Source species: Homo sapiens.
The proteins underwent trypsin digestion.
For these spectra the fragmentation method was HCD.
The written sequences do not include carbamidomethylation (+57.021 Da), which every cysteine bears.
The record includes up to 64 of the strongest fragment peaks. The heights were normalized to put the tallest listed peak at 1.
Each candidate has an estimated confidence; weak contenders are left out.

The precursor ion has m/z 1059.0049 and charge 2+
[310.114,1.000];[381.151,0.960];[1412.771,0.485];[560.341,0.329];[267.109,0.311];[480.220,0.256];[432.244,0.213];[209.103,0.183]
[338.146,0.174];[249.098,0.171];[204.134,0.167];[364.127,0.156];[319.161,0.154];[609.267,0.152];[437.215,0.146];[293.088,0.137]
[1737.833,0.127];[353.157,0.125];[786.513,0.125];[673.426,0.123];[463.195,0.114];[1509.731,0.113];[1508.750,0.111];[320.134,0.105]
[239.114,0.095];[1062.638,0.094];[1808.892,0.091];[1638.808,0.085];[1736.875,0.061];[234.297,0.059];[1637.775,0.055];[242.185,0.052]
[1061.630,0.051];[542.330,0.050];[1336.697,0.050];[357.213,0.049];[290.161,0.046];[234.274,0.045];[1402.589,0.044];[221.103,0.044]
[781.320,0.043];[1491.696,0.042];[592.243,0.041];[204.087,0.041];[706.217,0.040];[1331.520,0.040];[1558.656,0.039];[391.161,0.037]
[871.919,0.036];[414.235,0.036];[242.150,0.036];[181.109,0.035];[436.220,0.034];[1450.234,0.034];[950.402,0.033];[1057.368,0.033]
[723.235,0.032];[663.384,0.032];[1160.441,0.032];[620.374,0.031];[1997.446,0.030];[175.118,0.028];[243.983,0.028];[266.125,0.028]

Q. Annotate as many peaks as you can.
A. 204.134 (y2+ +GK); 319.161 (y3+ +D); 432.244 (y4+ +L); 560.341 (y5+ +K); 673.426 (y6+ +L); 786.513 (y7+ +L); 1061.630 (y9+ +FQ); 1336.697 (y11+ +CD); 1508.750 (y13+ +GD); 1637.775 (y14+ +E); 1736.875 (y15+ +V); 310.114 (b2+ +[+43.0058]-EH); 381.151 (b3+ +A); 480.220 (b4+ +V); 609.267 (b5+ +E); 781.320 (b7+ +GD); 1331.520 (b11+); 414.235 (y4-H2O+); 542.330 (y5-H2O+); 1491.696 (y13-NH3+); 353.157 (a3+); 181.109 (internal HA-CO); 209.103 (internal HA); 242.150 (internal QL); 242.185 (internal LK); 357.213 (internal KLD); 391.161 (internal DFQ); 437.215 (internal HAVE)

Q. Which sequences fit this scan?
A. [+43.0058]-EHAVEGDCDFQLLKLDGK (very strong)

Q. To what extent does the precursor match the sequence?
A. The computed m/z is 1059.0020; the error is therefore +2.7 ppm.